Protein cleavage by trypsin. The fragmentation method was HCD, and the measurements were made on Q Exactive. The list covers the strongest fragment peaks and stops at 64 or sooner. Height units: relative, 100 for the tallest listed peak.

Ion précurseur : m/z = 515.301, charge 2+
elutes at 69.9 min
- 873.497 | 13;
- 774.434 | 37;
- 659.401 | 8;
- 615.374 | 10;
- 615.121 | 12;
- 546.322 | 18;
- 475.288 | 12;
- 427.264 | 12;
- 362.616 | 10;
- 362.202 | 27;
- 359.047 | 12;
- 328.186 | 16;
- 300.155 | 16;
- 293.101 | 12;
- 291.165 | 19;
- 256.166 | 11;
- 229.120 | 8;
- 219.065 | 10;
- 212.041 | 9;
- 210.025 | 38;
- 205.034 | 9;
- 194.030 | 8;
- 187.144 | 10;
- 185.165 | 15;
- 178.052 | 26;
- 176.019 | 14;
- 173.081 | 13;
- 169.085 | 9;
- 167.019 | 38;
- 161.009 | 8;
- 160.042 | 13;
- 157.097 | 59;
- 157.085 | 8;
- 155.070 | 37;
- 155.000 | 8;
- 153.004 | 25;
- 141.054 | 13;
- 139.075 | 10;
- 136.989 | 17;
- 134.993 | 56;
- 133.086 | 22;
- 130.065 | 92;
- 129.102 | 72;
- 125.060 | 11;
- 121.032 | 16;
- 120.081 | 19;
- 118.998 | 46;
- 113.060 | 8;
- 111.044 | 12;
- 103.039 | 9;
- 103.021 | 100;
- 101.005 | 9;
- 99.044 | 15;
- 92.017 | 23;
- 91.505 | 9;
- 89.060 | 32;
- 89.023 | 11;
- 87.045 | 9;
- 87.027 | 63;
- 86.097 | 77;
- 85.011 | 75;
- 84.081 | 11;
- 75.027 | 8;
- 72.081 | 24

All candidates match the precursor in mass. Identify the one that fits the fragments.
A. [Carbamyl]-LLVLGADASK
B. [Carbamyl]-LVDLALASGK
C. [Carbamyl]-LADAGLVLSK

Pick B, [Carbamyl]-LVDLALASGK. Match counts for b and y ions: 2 for A, 9 for B and 2 for C.

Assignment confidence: very likely
Annotation: 72.08 = imm(V), 84.08 = imm(K-NH3), 86.10 = imm(L/I), 129.10 = a1, 157.10 = b1, 256.17 = b2, 291.17 = y3, 300.16 = int(DLA), 328.19 = int(VDL), 362.20 = y4, 475.29 = y5, 546.32 = y6, 659.40 = y7, 774.43 = y8, 873.50 = y9